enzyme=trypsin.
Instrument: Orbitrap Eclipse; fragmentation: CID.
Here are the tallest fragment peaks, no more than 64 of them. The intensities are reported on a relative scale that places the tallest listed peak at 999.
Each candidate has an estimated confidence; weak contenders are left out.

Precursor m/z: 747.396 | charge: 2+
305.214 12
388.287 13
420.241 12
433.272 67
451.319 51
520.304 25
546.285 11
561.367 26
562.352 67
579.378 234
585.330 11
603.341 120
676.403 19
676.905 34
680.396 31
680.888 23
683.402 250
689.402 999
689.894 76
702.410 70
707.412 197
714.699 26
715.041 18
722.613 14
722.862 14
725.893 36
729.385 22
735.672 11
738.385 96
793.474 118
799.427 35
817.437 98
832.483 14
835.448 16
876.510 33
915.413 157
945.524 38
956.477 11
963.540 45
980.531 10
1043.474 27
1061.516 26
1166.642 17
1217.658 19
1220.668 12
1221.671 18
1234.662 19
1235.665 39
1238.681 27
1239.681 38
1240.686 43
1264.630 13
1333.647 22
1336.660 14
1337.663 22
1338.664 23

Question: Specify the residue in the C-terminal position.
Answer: K (lysine).

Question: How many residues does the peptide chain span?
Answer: 7 residues long.

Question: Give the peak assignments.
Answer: 305.214: intact tag, 433.272: b_1, 451.319: y_1, 520.304: b_2, 561.367: y_2-H2O, 562.352: y_2-NH3, 579.378: y_2, 603.341: b_3-H3PO4, 702.410: b_4-H3PO4, 738.385: precursor-H2O^2, 793.474: y_4, 817.437: b_5-H3PO4, 876.510: y_5-H3PO4, 915.413: b_5, 956.477: y_5-H2O, 963.540: y_6-H3PO4, 1043.474: b_6, 1061.516: y_6

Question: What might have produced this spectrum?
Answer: [TMTpro]-QST[Phospho]VDQK[TMTpro]
Match probability: 98%